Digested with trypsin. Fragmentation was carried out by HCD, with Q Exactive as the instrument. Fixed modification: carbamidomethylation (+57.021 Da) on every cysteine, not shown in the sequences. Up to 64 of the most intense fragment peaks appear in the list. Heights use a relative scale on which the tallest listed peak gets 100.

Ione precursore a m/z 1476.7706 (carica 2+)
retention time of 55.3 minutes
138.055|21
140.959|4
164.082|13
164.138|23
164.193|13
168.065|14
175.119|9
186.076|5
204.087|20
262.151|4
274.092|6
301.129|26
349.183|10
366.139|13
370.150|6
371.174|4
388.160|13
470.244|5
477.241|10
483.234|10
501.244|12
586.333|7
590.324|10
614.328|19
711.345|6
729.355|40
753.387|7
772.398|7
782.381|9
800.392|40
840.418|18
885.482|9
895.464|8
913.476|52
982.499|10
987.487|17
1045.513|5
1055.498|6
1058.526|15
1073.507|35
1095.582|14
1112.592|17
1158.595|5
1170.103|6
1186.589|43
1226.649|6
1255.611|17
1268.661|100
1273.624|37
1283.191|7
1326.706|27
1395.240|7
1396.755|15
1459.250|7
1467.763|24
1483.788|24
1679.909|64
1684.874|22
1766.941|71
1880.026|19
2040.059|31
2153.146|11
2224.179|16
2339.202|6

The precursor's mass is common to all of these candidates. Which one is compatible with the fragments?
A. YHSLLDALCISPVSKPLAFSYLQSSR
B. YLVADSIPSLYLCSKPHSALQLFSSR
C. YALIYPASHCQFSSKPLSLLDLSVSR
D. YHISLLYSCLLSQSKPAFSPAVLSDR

A

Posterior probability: 0.99
Fragment assignments: y1 +R 175.119 | y2 +S 262.151 | y3 +S 349.183 | y4 +Q 477.241 | y5 +L 590.324 | y6 +Y 753.387 | y7 +S 840.418 | y8 +F 987.487 | y9 +A 1058.526 | y11 +PL 1268.661 | y12 +K 1396.755 | y13 +S 1483.788 | y15 +PV 1679.909 | y16 +S 1766.941 | y17 +I 1880.026 | y18 +C 2040.059 | y19 +L 2153.146 | y20 +A 2224.179 | y20²⁺ 1112.592 | y21 +D 2339.202 | y21²⁺ 1170.103 | y22²⁺ +L 1226.649 | y23²⁺ +L 1283.191 | y24²⁺ +S 1326.706 | y25²⁺ +H 1395.240 | b2 +YH 301.129 | b3 +S 388.160 | b4 +L 501.244 | b5 +L 614.328 | b6 +D 729.355 | b7 +A 800.392 | b8 +L 913.476 | b9 +C 1073.507 | b10 +I 1186.589 | b11 +S 1273.624 | b15 1684.874 | b3-H2O 370.150 | b4-H2O 483.234 | b6-H2O 711.345 | b7-H2O 782.381 | b8-H2O 895.464 | b9-H2O 1055.498 | b11-H2O 1255.611 | a5 586.333 | a7 772.398 | a8 885.482 | a9 1045.513 | a10 1158.595 | p-H2O²⁺ 1467.763